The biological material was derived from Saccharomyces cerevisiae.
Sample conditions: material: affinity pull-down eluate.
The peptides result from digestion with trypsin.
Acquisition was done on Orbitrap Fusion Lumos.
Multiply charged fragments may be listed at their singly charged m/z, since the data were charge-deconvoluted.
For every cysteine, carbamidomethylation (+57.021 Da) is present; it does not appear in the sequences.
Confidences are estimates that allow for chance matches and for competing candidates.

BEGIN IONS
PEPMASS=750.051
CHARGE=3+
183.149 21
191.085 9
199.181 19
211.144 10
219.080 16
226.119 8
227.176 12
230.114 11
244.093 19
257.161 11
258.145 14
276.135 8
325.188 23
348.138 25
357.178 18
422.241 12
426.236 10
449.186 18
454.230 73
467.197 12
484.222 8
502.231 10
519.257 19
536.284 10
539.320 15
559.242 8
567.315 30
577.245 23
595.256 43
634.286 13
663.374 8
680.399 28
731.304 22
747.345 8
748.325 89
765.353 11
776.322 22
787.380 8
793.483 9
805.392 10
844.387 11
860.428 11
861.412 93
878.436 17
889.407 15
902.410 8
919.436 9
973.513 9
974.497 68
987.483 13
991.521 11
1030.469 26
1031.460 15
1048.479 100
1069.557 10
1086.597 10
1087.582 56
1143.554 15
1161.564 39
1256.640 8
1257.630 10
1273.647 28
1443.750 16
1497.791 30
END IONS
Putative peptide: none found
Neutral mass: 2247.131 Da